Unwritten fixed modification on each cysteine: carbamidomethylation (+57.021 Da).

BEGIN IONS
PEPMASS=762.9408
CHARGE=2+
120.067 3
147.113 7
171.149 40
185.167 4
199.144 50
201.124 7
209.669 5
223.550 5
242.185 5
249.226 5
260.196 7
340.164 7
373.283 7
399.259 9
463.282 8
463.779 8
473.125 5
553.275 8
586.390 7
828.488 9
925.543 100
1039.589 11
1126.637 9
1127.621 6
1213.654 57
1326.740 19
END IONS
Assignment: VVISSNPNQNVILK 99%
Chemical formula: C67H117N19O21
Calculated mass: 1523.8671 Da
Share of listed intensity explained: 92%
Observed mass: 1523.867 Da
Assigned peaks: 147.11 -> y1; 171.15 -> a2; 199.14 -> b2; 201.12 -> int(IS); 242.19 -> y2-H2O; 260.20 -> y2; 340.16 -> int(PNQ); 373.28 -> y3; 399.26 -> b4; 463.28 -> y8 2+; 463.78 -> y8 2+ isotope; 553.28 -> int(PNQNV); 586.39 -> y5; 828.49 -> y7; 925.54 -> y8; 1039.59 -> y9; 1126.64 -> y10; 1213.65 -> y11; 1326.74 -> y12

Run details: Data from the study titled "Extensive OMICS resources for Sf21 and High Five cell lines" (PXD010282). The study covers Spodoptera frugiperda and Trichoplusia ni. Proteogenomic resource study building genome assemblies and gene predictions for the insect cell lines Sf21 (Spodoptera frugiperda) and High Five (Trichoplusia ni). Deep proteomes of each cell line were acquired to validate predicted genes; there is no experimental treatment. Recorded for this sample: strain: High Five; material: cells; extract: tryptic peptides, high pH reversed-phase prefractionated; method: MaxQuant Andromeda peak list, HCD FTMS. Cleaved with trypsin. Fragments with a clear isotope pattern were recalculated as singly charged ions.